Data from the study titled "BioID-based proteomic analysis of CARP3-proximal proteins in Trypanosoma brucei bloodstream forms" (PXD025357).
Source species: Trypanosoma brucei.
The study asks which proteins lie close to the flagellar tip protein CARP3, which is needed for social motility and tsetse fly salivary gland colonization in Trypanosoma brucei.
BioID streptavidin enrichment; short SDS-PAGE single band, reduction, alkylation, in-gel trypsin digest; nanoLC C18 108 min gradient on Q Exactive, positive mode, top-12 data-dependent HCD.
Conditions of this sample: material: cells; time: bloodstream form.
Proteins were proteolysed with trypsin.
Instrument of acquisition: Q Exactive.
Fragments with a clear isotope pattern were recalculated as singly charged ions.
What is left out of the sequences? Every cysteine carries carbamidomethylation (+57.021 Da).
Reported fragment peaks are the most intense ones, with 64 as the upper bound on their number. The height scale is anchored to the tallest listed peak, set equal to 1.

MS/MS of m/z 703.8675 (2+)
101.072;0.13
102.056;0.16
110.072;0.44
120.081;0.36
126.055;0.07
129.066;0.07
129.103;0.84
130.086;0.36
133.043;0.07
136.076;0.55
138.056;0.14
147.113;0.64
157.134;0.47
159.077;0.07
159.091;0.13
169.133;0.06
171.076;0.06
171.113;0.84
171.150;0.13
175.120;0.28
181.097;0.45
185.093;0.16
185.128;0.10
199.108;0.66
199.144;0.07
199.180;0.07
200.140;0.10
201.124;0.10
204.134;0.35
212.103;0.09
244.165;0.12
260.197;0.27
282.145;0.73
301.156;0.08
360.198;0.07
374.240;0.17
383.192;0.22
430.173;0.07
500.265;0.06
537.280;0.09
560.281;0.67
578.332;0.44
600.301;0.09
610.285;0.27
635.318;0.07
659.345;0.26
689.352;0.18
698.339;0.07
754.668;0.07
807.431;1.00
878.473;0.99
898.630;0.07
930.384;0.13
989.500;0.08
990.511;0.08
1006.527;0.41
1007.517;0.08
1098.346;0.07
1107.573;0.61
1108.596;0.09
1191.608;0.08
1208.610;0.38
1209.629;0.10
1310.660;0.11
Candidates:
  PTTTQATQGFNIK - 0.99
Precursor error: +0.2 ppm | Matched intensity: 61% | Cleavages seen: 9 of 12 | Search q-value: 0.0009 | Source protein: ADP-ribosylation factor-like protein 3 (Tb03.25B21.123, Q57XJ5) | Location: 41-53 | Protein's organism: Trypanosoma brucei
Ion assignments: 807.43 = y7; 878.47 = y8; 171.11 = a2; 129.10 = y1-H2O; 282.15 = b3-H2O; 199.11 = b2; 147.11 = y1; 1107.57 = y10; 181.10 = b2-H2O; 578.33 = y5; 1006.53 = y9; 1208.61 = y11; 120.08 = immonium F; 130.09 = y1-NH3; 260.20 = y2; 383.19 = b4-H2O; 689.35 = y6-NH3; 374.24 = y3; 101.07 = immonium Q; 600.30 = b6; 990.51 = y9-NH3 13C; 989.50 = y9-NH3; 1191.61 = y11-NH3